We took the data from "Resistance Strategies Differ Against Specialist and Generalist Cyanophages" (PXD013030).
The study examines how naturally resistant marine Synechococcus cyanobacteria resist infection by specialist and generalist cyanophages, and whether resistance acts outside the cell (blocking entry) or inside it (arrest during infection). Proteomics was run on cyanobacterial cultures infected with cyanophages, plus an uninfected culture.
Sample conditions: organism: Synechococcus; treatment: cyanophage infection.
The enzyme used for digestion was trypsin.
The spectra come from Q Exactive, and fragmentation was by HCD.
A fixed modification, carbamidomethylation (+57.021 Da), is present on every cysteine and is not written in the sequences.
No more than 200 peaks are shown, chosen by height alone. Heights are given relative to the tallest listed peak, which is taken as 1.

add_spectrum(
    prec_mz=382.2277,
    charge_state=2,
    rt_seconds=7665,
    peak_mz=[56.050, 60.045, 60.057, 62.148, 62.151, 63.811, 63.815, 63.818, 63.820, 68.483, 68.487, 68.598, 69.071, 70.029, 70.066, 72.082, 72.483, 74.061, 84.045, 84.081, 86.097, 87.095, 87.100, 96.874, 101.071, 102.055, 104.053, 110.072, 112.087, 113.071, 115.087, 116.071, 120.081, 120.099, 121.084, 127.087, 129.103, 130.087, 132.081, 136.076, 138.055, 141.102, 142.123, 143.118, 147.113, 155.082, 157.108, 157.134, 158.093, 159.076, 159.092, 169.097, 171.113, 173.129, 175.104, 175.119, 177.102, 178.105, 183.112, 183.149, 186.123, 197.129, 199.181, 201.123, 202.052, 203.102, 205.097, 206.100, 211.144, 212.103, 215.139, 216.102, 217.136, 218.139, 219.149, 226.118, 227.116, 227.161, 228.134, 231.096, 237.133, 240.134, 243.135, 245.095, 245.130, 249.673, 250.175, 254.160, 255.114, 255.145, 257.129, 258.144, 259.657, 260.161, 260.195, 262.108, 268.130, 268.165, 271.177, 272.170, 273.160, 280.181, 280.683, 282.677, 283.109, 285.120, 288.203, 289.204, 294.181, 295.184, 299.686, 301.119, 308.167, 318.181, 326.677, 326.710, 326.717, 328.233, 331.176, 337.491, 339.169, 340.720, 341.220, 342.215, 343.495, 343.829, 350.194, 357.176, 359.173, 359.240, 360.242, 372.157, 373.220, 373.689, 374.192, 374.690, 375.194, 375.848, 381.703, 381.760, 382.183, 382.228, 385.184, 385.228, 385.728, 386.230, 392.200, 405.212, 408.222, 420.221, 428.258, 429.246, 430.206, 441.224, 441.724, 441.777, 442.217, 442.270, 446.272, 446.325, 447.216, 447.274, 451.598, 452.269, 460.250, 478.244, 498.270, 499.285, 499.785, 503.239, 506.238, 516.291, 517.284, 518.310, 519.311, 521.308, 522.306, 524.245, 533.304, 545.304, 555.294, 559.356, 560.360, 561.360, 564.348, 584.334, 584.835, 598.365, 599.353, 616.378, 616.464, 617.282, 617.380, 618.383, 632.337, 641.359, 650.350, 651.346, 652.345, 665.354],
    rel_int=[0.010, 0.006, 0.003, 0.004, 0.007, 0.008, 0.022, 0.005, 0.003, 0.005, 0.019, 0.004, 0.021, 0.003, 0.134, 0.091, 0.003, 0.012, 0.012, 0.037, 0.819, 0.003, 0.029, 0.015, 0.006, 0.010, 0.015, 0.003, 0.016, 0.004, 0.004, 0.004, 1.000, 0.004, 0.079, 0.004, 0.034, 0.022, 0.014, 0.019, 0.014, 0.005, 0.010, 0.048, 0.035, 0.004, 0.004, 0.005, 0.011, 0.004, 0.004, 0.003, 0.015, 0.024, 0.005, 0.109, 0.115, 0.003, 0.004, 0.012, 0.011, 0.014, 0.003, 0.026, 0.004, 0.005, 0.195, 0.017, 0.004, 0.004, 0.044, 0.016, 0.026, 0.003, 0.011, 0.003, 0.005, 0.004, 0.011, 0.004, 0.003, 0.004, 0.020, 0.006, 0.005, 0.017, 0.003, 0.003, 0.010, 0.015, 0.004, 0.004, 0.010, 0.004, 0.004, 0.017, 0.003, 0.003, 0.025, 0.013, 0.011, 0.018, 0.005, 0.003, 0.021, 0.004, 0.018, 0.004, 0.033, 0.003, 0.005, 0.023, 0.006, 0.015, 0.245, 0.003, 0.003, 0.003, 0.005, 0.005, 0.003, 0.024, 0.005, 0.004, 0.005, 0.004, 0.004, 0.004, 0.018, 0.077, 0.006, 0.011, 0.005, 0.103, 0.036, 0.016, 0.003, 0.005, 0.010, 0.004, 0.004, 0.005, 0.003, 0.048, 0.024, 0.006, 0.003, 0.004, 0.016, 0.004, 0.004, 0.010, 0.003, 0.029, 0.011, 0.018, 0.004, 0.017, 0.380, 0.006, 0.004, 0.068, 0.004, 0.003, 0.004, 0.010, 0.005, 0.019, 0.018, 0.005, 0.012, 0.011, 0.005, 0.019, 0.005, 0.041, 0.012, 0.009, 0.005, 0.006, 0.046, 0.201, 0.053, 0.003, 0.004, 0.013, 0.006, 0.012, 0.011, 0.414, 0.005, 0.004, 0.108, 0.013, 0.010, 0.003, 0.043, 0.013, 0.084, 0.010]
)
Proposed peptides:
* FGLSALR (99%)
PTMs: none | Calculated mass: 762.4388 Da | Matched intensity: 64% | Backbone bonds with an ion: 6 of 6 | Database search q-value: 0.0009 | Observed mass: 762.441 Da | Termini: one end was not made by the enzyme | Residues whose order the peaks leave open: none
Peak assignments: 175.119: y1 +R | 288.203: y2 +L | 359.240: y3 +A | 446.272: y4 +S | 559.356: y5 +L | 280.181: y5 2+ | 616.378: y6 +G | 205.097: b2 +FG | 318.181: b3 +L | 405.212: b4 +S | 157.108: y1-H2O | 158.093: y1-NH3 | 271.177: y2-NH3 | 342.215: y3-NH3 | 428.258: y4-H2O | 429.246: y4-NH3 | 598.365: y6-H2O | 599.353: y6-NH3 | 299.686: y6-H2O 2+ | 177.102: a2 | 373.220: precursor-H2O 2+ | 382.228: precursor 2+ | 143.118: int. GL-CO | 159.076: int. SA | 171.113: int. GL | 173.129: int. LS-CO | 183.112: int. LS-H2O | 201.123: int. LS | 240.134: int. GLS-H2O | 258.144: int. GLS | 60.045: Imm-S | 86.097: Imm-L/I | 112.087: Imm-R-NH3 | 120.081: Imm-F | 87.100: Imm-L/I isotope | 121.084: Imm-F isotope | 178.105: a2 isotope | 206.100: b2 isotope | 280.683: y5 2+ isotope | 289.204: y2 isotope | 360.242: y3 isotope | 447.274: y4 isotope | 560.360: y5 isotope | 561.360: y5 2nd isotope | 617.380: y6 isotope | 618.383: y6 2nd isotope